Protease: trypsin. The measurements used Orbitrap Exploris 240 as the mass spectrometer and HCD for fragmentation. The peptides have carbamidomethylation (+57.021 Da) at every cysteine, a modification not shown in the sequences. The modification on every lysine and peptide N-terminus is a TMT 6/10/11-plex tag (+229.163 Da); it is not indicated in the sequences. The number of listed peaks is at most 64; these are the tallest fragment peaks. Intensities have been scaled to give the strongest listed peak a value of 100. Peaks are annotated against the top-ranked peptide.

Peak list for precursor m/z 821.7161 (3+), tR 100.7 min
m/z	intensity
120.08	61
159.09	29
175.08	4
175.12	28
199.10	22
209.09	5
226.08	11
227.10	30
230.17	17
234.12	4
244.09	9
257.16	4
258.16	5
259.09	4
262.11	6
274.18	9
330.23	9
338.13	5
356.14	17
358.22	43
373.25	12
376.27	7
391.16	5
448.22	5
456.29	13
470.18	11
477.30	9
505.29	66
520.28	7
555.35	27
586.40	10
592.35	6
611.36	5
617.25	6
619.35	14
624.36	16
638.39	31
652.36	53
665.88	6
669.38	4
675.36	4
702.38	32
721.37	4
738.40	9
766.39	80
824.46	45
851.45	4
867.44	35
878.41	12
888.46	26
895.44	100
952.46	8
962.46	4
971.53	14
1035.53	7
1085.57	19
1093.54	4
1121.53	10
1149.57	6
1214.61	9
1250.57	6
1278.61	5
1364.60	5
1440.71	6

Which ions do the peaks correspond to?
175.12: y1 +R; 274.18: y2 +V; 373.25: y3 +V; 520.28: y4 +M(ox); 619.35: y5 +V; 952.46: y7 +WM(ox); 358.22: b1 +Q; 505.29: b2 +F; 652.36: b3 +F; 766.39: b4 +N; 895.44: b5 +E; 1121.53: b7 +PE; 1250.57: b8 +E; 1364.60: b9 +N; 257.16: y2-NH3; 456.29: y4-CH4SO; 555.35: y5-CH4SO; 702.38: y6-CH4SO; 888.46: y7-CH4SO; 1035.53: y8-CH4SO; 1149.57: y9-CH4SO; 1278.61: y10-CH4SO; 878.41: b5-NH3; 330.23: a1; 477.30: a2; 624.36: a3; 738.40: a4; 867.44: a5; 1093.54: a7; 199.10: int(EP-CO); 209.09: int(EP-H2O); 226.08: int(NE-H2O); 227.10: int(EP); 234.12: int(FN-CO); 244.09: int(NE); 259.09: int(EE); 262.11: int(FN); 338.13: int(EPE-H2O); 356.14: int(EPE); 391.16: int(FNE); 470.18: int(NEPE); 617.25: int(PEENF); 120.08: imm(F); 159.09: imm(W); 230.17: tag ion

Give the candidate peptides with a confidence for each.
1. QFFNEPEENFWM(ox)VM(ox)VVR (0.99)

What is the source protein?
Vacuolar fusion protein CCZ1 homolog (Ccz1, Q8C1Y8), residues 89 to 105.

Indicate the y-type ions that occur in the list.
y1, y2, y3, y4, y5 and y7.